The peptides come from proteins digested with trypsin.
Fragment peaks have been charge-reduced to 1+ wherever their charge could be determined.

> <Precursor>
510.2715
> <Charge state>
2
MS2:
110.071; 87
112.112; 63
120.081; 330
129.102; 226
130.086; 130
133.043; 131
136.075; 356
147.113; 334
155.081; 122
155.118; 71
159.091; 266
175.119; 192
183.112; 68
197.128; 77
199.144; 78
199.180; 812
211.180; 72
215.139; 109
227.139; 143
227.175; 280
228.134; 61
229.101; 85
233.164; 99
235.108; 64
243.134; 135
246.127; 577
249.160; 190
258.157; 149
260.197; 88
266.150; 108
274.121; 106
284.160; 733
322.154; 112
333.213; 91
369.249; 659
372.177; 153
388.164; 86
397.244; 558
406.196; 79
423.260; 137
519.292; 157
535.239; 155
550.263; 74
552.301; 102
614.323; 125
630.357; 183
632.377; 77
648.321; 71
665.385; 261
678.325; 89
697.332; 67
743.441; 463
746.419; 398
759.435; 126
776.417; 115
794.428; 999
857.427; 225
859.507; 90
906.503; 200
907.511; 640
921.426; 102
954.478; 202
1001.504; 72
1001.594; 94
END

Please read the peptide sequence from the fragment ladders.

The precursor appears at m/z 510.2715 with charge 2+; its neutral mass is 1018.528 Da.

We read the y series from the C-terminus, starting from water plus a proton (19.018):
y1 147.113: +128.095 = K
y3 333.213: +186.100 = maybe S + V; order not shown
y4 519.292: +186.079 = W
y5 632.377: +113.085 = L/I
y6 746.419: +114.042 = N
y7 859.507: +113.088 = L/I
Difference between MH+ and the last y ion: 160.03 = C(+57.02)

b series, N-terminal residue first, counted from a proton (1.007):
b2 274.121: +273.114 = maybe C(+57.02) + L/I, or S + W; order not shown
b3 388.164: +114.043 = N

Reading, N- to C-terminus: C(+57.02)LNLW[186.100 Da]K (unresolved stretches are given as masses). Read L as L or I.

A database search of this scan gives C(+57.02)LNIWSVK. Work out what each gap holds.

186.100 = SV (calculated 186.100)
Peptide mass: 1018.527 Da (calculated).

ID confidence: high
Peaks accounted for: 129.102 y1-18 | 130.086 y1-17 | 133.043 a1 | 147.113 y1 | 159.091 imm. W | 246.127 a2 | 274.121 b2 | 333.213 y3 | 388.164 b3 | 519.292 y4 | 632.377 y5 | 746.419 y6 | 859.507 y7